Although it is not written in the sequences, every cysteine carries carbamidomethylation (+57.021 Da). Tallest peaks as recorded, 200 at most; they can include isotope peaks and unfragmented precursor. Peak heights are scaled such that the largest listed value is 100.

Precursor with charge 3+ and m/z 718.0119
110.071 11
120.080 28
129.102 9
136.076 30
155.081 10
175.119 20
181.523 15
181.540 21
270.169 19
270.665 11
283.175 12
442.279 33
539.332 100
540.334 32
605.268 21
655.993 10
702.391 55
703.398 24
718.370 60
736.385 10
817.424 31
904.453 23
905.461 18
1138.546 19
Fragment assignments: 175.119 -> y1+, 442.279 -> y4+, 539.332 -> y5+, 270.169 -> y5++, 702.391 -> y6+, 817.424 -> y7+, 904.453 -> y8+, 1138.546 -> y10+, 283.175 -> int. GKP, 120.080 -> F immonium, 136.076 -> Y immonium, 540.334 -> y5+ isotope, 703.398 -> y6+ isotope, 905.461 -> y8+ isotope
Best candidate: VP[Oxidation]GKPMCVESFSDYPPLGR
Posterior probability: 75%
Runners-up: VPGKPM[Oxidation]CVESFSDYPPLGR, probability 10%; VPGKP[Oxidation]MCVESFSDYPPLGR, probability 5%
Protein's organism: Mus musculus
Precursor neutral mass: 2151.014 Da

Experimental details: The sample was taken from Mus musculus. Conditions of this sample: material: liver extracellular matrix scaffold; genotype: wild type (Mfap2+/+ littermate); treatment: carbon tetrachloride (CCl4) injection; time: 8 weeks of CCl4; extract: decellularized insoluble matrix, in-solution digest. The enzyme used for digestion was trypsin. Spectra from LTQ Orbitrap Elite, fragmentation method HCD.